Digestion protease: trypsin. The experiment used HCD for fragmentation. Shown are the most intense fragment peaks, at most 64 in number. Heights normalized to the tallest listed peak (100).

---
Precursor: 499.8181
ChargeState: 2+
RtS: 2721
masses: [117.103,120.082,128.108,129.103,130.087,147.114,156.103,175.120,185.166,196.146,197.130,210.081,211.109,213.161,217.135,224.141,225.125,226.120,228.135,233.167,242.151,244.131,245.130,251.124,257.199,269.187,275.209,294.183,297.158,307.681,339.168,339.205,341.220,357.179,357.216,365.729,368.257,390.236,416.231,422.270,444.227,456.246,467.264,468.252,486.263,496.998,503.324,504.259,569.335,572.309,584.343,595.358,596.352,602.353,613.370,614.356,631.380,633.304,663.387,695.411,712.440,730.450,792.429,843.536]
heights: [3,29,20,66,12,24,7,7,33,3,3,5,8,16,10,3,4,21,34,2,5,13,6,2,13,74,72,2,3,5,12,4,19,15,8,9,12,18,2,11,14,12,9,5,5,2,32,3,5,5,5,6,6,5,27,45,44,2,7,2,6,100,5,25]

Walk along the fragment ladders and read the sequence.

Precursor m/z = 499.8181, charge = 2+, neutral mass = 997.622 Da.

y ions, from the C-terminus, starting at water plus a proton (19.018):
y1 147.114: +128.096 = K
y2 275.209: +128.095 = K
y3 390.236: +115.027 = D
y4 503.324: +113.088 = L/I
y5 631.380: +128.056 = Q
y6 730.450: +99.070 = V
y7 843.536: +113.086 = L/I
Delta mass, final y ion to intact peptide (MH+): 155.09 = L/I with the terminal +42.01

b series from the N-terminal end, starting value H+ (1.007):
b1 156.103: +155.096 = L/I with the terminal +42.01
b2 269.187: +113.084 = L/I
b3 368.257: +99.070 = V

The peptide matched here is (+42.01)-LIVQLDKK; its mass is calculated as 997.617 Da. The steps do not tell L from I, so the letters chosen there are not shown by the ladders.

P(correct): 99%
What each peak is:
ion	m/z
y1	147.114
y2	275.209
y3	390.236
y4	503.324
y5	631.380
y6	730.450
y6++	365.729
y7	843.536
y7++	422.270
b1	156.103
b2	269.187
b3	368.257
y1-H2O	129.103
y1-NH3	130.087
y2-H2O	257.199
y5-H2O	613.370
y5-NH3	614.356
y5-NH3++	307.681
y6-H2O	712.440
y6-NH3++	357.216
a1	128.108
int. IV-CO	185.166
int. IV	213.161
int. VQ	228.135
int. QL	242.151
int. DK	244.131
int. IVQ	341.220
int. QLD	357.179
int. VQLD	456.246